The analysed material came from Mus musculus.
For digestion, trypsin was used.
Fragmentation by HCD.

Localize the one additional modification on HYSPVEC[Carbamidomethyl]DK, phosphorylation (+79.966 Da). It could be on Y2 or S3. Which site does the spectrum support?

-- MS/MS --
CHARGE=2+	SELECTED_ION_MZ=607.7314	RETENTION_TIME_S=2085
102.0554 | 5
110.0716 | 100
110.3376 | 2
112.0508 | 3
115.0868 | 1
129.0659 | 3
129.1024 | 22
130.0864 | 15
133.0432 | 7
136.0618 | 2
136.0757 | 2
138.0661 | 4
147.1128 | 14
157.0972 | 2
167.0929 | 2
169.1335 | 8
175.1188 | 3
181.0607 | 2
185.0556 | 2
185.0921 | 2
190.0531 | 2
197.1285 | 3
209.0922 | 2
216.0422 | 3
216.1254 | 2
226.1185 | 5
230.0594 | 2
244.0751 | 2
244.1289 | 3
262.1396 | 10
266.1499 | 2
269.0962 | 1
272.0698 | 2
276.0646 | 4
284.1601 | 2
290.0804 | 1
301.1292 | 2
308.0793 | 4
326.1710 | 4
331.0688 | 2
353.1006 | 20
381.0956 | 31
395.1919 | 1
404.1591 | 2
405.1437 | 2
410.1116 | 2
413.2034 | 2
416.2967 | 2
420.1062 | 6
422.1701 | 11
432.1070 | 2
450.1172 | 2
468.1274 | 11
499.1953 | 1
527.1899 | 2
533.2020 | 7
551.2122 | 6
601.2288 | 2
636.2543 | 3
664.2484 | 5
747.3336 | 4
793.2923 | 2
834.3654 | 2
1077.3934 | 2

Compatible with b2 at 381.0956 and y7 at 834.3654: Y2. Not compatible: S3. The modification sits at Y2, so the peptide is HY[Phospho]SPVEC[Carbamidomethyl]DK.

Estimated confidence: 0.99
Marked peaks:
m/z 102.06: immonium E
m/z 110.07: immonium H
m/z 129.10: y1-H2O
m/z 130.09: y1-NH3
m/z 133.04: immonium C(cam)
m/z 136.08: immonium Y
m/z 147.11: y1
m/z 157.10: internal SP-CO
m/z 169.13: internal PV-CO
m/z 185.09: internal SP
m/z 197.13: internal PV
m/z 216.04: immonium Y(ph)
m/z 244.13: y2-H2O
m/z 262.14: y2
m/z 266.15: internal SPV-H2O
m/z 272.07: internal EC[Carbamidomethyl]-H2O
m/z 276.06: internal C[Carbamidomethyl]D
m/z 284.16: internal SPV
m/z 290.08: internal EC[Carbamidomethyl]
m/z 326.17: internal PVE
m/z 331.07: internal Y[Phospho]S
m/z 353.10: a2
m/z 381.10: b2
m/z 404.16: y3-H2O
m/z 405.14: y3-NH3
m/z 413.20: internal SPVE
m/z 422.17: y3
m/z 450.12: b3-H2O
m/z 468.13: b3
m/z 527.19: internal Y[Phospho]SPV
m/z 533.20: y4-H2O
m/z 551.21: y4
m/z 601.23: internal PVEC[Carbamidomethyl]D
m/z 636.25: a5
m/z 664.25: b5
m/z 747.33: y6
m/z 793.29: b6
m/z 834.37: y7
m/z 1077.39: y8